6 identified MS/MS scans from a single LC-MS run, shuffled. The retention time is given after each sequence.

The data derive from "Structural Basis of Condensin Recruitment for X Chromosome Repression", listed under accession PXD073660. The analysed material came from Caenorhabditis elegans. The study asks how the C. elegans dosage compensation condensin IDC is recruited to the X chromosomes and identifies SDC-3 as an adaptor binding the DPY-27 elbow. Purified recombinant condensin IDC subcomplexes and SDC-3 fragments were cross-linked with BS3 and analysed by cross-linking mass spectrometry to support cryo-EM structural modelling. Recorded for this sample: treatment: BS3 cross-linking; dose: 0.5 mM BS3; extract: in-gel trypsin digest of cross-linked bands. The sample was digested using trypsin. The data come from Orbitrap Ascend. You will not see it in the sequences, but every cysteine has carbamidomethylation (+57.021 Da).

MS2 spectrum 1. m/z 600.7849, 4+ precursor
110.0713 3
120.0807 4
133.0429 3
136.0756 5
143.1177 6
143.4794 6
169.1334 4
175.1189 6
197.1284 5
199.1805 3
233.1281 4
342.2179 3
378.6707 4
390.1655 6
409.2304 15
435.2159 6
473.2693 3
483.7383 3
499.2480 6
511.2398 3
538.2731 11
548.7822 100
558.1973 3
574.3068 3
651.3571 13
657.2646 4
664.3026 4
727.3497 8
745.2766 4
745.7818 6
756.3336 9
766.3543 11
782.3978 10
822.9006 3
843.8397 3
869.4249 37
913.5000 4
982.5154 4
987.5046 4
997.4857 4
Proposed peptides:
1) M(+15.99)TDGHVVLPYECISMIEPHR (high, 99%)
Peak annotations:
175.1189 → y1+
409.2304 → y3+
538.2731 → y4+
651.3571 → y5+
782.3978 → y6+
982.5154 → y8+
511.2398 → y12+++
822.9006 → y13++
558.1973 → b5+
657.2646 → b6+
756.3336 → b7+
378.6707 → b7++
869.4249 → b8+
435.2159 → b8++
483.7383 → b9++
766.3543 → b13++
390.1655 → internal PYE
110.0713 → H immonium
133.0429 → C(cam) immonium
136.0756 → Y immonium
Elution time: 55.4 minutes

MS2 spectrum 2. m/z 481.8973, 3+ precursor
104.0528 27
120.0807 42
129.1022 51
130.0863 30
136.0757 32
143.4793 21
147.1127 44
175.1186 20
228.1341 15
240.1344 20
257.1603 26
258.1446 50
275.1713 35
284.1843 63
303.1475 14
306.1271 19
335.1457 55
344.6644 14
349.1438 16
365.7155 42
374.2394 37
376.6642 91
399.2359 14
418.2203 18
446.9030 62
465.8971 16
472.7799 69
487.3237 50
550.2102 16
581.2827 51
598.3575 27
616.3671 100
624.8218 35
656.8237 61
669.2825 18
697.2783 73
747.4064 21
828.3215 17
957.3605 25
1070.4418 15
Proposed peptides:
1) MDRM(+15.99)FMELVQK (fairly high, 85%)
2) M(+15.99)DRMFMELVQK (very low, 15%)
The fragments leave the site open.
Peak annotations (first sequence):
147.1127 → y1+
275.1713 → y2+
374.2394 → y3+
487.3237 → y4+
616.3671 → y5+
747.4064 → y6+
656.8237 → y10++
550.2102 → b4+
697.2783 → b5+
349.1438 → b5++
828.3215 → b6+
957.3605 → b7+
1070.4418 → b8+
129.1022 → y1-H2O+
130.0863 → y1-NH3+
257.1603 → y2-H2O+
258.1446 → y2-NH3+
598.3575 → y5-H2O+
624.8218 → y10-CH4SO++
669.2825 → a5+
228.1341 → internal VQ
104.0528 → M immonium
120.0807 → F immonium
Elution time: 42.0 minutes

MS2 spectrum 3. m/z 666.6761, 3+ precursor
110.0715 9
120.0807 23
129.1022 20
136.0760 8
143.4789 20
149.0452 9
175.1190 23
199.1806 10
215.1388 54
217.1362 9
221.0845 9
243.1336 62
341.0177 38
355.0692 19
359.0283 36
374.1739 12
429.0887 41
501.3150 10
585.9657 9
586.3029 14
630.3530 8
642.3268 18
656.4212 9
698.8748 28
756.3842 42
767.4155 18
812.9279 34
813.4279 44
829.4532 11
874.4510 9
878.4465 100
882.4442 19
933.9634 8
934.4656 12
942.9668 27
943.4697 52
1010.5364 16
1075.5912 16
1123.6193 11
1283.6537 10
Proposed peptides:
1) IEMLDLCLKDHEVNIR (high, 99%)
Peak annotations:
175.1190 → y1+
501.3150 → y4+
630.3530 → y5+
767.4155 → y6+
882.4442 → y7+
1010.5364 → y8+
1123.6193 → y9+
1283.6537 → y10+
642.3268 → y10++
698.8748 → y11++
756.3842 → y12++
812.9279 → y13++
878.4465 → y14++
585.9657 → y14+++
942.9668 → y15++
243.1336 → b2+
374.1739 → b3+
933.9634 → y15-H2O++
215.1388 → a2+
110.0715 → H immonium
586.3029 → y14+++ isotope
813.4279 → y13++ isotope
934.4656 → y15-H2O++ isotope
943.4697 → y15++ isotope
Elution time: 54.3 minutes

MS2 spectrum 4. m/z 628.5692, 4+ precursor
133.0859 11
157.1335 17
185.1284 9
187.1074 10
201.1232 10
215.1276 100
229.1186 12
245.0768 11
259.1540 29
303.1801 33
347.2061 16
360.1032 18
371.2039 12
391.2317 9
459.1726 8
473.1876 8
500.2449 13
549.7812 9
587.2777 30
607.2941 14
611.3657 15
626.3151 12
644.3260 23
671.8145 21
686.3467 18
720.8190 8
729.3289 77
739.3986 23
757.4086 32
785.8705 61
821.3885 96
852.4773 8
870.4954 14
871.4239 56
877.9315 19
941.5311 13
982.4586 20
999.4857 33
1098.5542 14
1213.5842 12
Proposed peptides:
1) AGLSSIDLLALDEDVQGQVSESHK (high, 99%)
Peak annotations:
371.2039 → y3+
500.2449 → y4+
587.2777 → y5+
686.3467 → y6+
871.4239 → y8+
999.4857 → y9+
1098.5542 → y10+
549.7812 → y10++
1213.5842 → y11+
607.2941 → y11++
671.8145 → y12++
729.3289 → y13++
785.8705 → y14++
821.3885 → y15++
877.9315 → y16++
644.3260 → b7+
757.4086 → b8+
870.4954 → b9+
941.5311 → b10+
982.4586 → y9-NH3+
720.8190 → y13-NH3++
626.3151 → b7-H2O+
739.3986 → b8-H2O+
852.4773 → b9-H2O+
157.1335 → internal LA-CO
185.1284 → internal LA
187.1074 → internal VS
201.1232 → internal LS
229.1186 → internal ID
245.0768 → internal DE
360.1032 → internal DED
459.1726 → internal DEDV
473.1876 → internal LDED
Elution time: 60.3 minutes

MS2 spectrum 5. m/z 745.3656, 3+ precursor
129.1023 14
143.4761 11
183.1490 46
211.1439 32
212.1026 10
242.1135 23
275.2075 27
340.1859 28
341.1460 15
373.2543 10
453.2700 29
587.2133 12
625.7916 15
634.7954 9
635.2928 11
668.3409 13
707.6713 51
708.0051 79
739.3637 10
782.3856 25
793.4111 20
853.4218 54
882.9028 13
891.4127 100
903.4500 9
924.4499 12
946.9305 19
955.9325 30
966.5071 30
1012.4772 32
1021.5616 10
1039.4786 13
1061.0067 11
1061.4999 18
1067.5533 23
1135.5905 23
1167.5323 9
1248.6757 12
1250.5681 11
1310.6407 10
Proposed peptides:
1) LPIEPNEMDQTLANMFDKK (high, 99%)
Peak annotations:
275.2075 → y2+
668.3409 → y5+
782.3856 → y6+
853.4218 → y7+
966.5071 → y8+
1067.5533 → y9+
1310.6407 → y11+
891.4127 → y15++
955.9325 → y16++
1012.4772 → y17++
1061.0067 → y18++
707.6713 → y18+++
211.1439 → b2+
453.2700 → b4+
793.4111 → b7+
924.4499 → b8+
1039.4786 → b9+
1167.5323 → b10+
129.1023 → y1-H2O+
882.9028 → y15-NH3++
946.9305 → y16-H2O++
1250.5681 → b11-H2O+
183.1490 → a2+
739.3637 → precursor-H2O+++
212.1026 → internal PN
340.1859 → internal PIE
341.1460 → internal EPN
587.2133 → internal PNEMD
708.0051 → y18+++ isotope
1061.4999 → y18++ isotope
Elution time: 61.0 minutes

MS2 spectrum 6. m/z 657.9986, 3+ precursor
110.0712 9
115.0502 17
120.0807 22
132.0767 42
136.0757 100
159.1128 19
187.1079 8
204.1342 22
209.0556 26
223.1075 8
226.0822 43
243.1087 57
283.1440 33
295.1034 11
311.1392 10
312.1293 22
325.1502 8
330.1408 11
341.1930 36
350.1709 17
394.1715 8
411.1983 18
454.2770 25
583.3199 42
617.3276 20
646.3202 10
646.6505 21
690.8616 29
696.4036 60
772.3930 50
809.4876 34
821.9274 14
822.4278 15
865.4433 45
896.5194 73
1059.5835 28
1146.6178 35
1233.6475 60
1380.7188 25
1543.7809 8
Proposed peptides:
1) NQSVYFSSYSLLELHGK (high, 99%)
Peak annotations:
204.1342 → y2+
341.1930 → y3+
454.2770 → y4+
583.3199 → y5+
696.4036 → y6+
809.4876 → y7+
896.5194 → y8+
1059.5835 → y9+
1146.6178 → y10+
1233.6475 → y11+
617.3276 → y11++
1380.7188 → y12+
690.8616 → y12++
1543.7809 → y13+
772.3930 → y13++
821.9274 → y14++
865.4433 → y15++
243.1087 → b2+
330.1408 → b3+
187.1079 → y2-NH3+
226.0822 → b2-NH3+
312.1293 → b3-H2O+
411.1983 → b4-H2O+
283.1440 → internal YF-CO
311.1392 → internal YF
350.1709 → internal SVY
110.0712 → H immonium
120.0807 → F immonium
136.0757 → Y immonium
822.4278 → y14++ isotope
Elution time: 55.9 minutes